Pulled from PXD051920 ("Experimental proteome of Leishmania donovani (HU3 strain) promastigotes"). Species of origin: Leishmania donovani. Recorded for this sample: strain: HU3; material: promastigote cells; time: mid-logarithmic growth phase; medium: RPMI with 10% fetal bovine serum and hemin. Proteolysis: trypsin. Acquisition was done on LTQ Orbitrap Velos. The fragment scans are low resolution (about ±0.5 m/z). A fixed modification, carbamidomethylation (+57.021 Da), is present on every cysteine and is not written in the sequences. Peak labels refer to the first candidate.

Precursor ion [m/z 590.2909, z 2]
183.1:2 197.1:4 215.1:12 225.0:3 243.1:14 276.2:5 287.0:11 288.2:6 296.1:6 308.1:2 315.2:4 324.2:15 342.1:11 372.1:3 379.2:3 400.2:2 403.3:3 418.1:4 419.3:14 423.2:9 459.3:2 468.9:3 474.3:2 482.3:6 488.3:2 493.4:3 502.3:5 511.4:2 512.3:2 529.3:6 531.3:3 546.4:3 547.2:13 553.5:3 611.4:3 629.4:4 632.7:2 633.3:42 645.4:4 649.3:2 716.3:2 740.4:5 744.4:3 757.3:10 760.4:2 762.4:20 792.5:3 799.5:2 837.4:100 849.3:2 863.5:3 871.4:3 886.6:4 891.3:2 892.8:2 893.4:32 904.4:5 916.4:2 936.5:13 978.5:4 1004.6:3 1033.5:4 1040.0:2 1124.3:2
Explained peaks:
mz,ion
276.2,y(2) +EK
423.2,y(3) +F
633.3,y(5) +PI
762.4,y(6) +E
893.4,y(7) +M
287.0,b(3) +TGQ
418.1,b(4) +M
547.2,b(5) +E
757.3,b(7) +PI
904.4,b(8) +F
1033.5,b(9) +E
744.4,y(6)-H2O
400.2,b(4)-H2O
529.3,b(5)-H2O
Matches:
1) TGQMEPIFEK (confidence 99%)
PTMs: none
Chemical formula: C52H82N12O17S
Calculated monoisotopic mass: 1178.5642 Da
Error: +2.6 ppm